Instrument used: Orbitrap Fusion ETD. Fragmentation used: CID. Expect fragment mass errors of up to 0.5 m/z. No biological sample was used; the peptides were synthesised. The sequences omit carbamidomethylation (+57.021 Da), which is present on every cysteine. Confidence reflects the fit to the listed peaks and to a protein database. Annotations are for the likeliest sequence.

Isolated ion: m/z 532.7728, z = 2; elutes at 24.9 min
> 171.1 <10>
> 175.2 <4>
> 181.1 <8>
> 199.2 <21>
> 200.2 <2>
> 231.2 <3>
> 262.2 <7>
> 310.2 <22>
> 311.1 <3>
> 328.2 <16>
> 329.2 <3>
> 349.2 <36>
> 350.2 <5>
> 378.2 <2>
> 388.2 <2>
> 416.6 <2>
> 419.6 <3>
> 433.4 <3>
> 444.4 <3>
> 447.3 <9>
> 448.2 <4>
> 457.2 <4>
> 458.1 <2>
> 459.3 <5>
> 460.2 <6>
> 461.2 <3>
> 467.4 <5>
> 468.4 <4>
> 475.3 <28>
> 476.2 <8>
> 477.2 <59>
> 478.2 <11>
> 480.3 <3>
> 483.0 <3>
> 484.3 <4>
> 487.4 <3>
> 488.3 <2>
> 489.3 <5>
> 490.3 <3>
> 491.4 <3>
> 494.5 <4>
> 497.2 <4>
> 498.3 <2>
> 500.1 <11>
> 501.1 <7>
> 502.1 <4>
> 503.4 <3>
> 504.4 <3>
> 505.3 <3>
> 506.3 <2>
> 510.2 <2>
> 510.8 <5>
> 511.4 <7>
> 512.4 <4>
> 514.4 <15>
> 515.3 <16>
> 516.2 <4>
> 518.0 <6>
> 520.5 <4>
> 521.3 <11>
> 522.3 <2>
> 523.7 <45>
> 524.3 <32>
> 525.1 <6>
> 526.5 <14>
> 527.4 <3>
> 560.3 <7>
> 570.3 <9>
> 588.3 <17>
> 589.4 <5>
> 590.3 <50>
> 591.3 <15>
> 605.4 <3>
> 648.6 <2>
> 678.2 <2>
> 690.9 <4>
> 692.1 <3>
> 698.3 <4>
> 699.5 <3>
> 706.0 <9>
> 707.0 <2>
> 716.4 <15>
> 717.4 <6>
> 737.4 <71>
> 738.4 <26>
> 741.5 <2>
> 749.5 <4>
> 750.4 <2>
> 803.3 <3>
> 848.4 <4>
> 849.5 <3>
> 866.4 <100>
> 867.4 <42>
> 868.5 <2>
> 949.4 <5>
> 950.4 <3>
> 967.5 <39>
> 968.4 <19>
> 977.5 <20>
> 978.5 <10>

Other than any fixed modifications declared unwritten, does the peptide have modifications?
No, there is none to report.

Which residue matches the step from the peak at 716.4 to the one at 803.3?
For a gap of 86.9, the match is serine (S), with residue mass 87.0.

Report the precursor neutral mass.
Using (m/z − 1.00728) × 2, the mass is 1063.531 Da.

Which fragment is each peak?
175.2 [y1 +R], 262.2 [y2 +S], 349.2 [y3 +S], 477.2 [y4 +Q], 590.3 [y5 +L], 737.4 [y6 +F], 866.4 [y7 +E], 967.5 [y8 +T], 199.2 [b2 +PT], 328.2 [b3 +E], 475.3 [b4 +F], 588.3 [b5 +L], 716.4 [b6 +Q], 803.3 [b7 +S], 459.3 [y4-H2O], 460.2 [y4-NH3], 848.4 [y7-H2O], 949.4 [y8-H2O], 181.1 [b2-H2O], 310.2 [b3-H2O], 457.2 [b4-H2O], 570.3 [b5-H2O], 698.3 [b6-H2O], 171.1 [a2], 447.3 [a4], 523.7 [p-H2O^2], 350.2 [y3+i], 476.2 [b4+i], 478.2 [y4+i], 589.4 [b5+i], 591.3 [y5+i], 717.4 [b6+i], 738.4 [y6+i], 867.4 [y7+i], 968.4 [y8+i]

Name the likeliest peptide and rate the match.
- PTEFLQSSR (99%)

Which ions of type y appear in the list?
y1, y2, y3, y4, y5, y6, y7 and y8.

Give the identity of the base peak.
The signal at m/z 866.4 is annotated y7: the last 7 residues (EFLQSSR), charge 1+.

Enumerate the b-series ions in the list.
b2, b3, b4, b5, b6 and b7.

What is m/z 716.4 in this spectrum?
Identity of m/z 716.4: b6 - the first 6 residues (PTEFLQ), charge 1+.